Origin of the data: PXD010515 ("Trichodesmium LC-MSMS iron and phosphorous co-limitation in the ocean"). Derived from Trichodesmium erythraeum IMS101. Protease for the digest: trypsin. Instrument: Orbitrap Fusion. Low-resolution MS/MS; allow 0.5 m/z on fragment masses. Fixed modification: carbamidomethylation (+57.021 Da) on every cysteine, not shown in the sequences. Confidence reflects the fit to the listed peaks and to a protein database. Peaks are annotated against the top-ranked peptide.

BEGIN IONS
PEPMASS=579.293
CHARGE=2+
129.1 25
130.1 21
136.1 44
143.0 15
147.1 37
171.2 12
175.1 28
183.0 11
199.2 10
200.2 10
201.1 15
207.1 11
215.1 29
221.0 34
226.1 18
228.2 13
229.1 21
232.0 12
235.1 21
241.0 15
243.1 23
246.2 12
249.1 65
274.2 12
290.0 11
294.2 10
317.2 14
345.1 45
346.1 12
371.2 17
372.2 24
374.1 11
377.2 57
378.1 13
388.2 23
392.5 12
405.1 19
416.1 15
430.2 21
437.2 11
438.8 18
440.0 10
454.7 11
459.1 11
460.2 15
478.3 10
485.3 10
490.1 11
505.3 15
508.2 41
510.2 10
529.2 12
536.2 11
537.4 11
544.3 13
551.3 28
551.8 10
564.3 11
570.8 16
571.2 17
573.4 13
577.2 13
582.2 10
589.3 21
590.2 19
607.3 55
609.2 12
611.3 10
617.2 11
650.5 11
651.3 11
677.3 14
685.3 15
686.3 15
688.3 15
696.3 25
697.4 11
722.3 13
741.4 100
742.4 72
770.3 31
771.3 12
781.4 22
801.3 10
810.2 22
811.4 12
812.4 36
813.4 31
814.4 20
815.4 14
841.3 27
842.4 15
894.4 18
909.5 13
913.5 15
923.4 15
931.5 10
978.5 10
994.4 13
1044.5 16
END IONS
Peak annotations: 249.1: b2 | 377.2: b3 | 607.3: b5 | 136.1: imm(Y) | 508.2: b4 | 147.1: y1 | 221.0: a2 | 770.3: b6 | 551.3: y5 | 841.3: b7 | 129.1: y1-H2O | 388.2: y4 | 781.4: y7 | 589.3: b5-H2O | 229.1: y2-NH3 | 894.4: b8-H2O | 371.2: y4-NH3 | 842.4: b7+i | 317.2: y3 | 378.1: b3+i | 909.5: y8 | 994.4: b9-NH3 | 228.2: y2-H2O | 246.2: y2 | 771.3: b6+i | 232.0: b2-NH3 | 650.5: y6 | 490.1: b4-H2O
Proposed peptide: (pyro)-QHQMVYAAVK
Assignment confidence: firm
Formula: C52H80N14O14S
Calculated mass: 1156.5699 Da
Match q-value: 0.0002
Stretches of unproven order: Q1-H2